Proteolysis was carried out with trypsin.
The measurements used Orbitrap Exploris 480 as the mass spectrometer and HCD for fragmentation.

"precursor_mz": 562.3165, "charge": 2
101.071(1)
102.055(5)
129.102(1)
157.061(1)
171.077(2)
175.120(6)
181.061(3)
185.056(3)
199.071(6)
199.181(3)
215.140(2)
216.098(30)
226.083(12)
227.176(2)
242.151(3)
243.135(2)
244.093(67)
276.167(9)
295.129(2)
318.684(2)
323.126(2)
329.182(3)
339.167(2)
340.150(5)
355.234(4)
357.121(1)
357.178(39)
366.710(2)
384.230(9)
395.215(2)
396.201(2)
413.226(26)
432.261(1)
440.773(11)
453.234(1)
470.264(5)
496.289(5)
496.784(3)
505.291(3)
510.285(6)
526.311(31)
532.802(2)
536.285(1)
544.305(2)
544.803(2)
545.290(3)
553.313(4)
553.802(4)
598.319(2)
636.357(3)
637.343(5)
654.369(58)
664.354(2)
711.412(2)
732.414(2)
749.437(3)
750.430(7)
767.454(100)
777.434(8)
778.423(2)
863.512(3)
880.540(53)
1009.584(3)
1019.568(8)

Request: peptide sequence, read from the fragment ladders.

In neutral form, the 2+ precursor at m/z 562.3165 has a mass of 1122.618 Da.

In the y series, reading runs from the C-terminus and begins at water plus a proton (19.018):
y1 175.120: +156.102 = R
y2 276.167: +101.047 = T
y3 413.226: +137.059 = H
y4 526.311: +113.085 = L/I
y5 654.369: +128.058 = Q
y6 767.454: +113.085 = L/I
y7 880.540: +113.086 = L/I
y8 1009.584: +129.044 = E
From the last y ion to the whole peptide (MH+): 114.04 = N

The b series is read from the N-terminus and starts from a proton (1.007):
b2 244.093: +243.086 = a gap (could be D + Q, or E + N, or G + W, in either order)
b3 357.178: +113.085 = L/I
b4 470.264: +113.086 = L/I
b5 598.319: +128.055 = Q
b6 711.412: +113.093 = L/I
Final b -> MH+ less water: 394.20 = a gap of unknown composition

The sequence assigned to this spectrum is NEILQIHTR, and its computed mass is 1122.615 Da. Note that the steps do not separate L from I.

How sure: 0.99
Explained peaks:
101.07,imm Q
102.06,imm E
175.12,y1
199.18,IL-CO internal
215.14,EI-CO internal
216.10,a2
226.08,b2-H2O
227.18,IL internal
242.15,LQ internal
243.14,EI internal
244.09,b2
276.17,y2
318.68,y5-H2O++
329.18,a3
339.17,b3-H2O
340.15,b3-NH3
355.23,ILQ internal
357.18,b3
384.23,y6++
395.22,y3-H2O
396.20,y3-NH3
413.23,y3
432.26,y7-NH3++
440.77,y7++
453.23,b4-NH3
470.26,b4
496.29,y8-H2O++
496.78,y8-NH3++
505.29,y8++
526.31,y4
553.31,p-H2O++
553.80,p-NH3++
598.32,b5
636.36,y5-H2O
637.34,y5-NH3
654.37,y5
711.41,b6
749.44,y6-H2O
750.43,y6-NH3
767.45,y6
863.51,y7-NH3
880.54,y7
1009.58,y8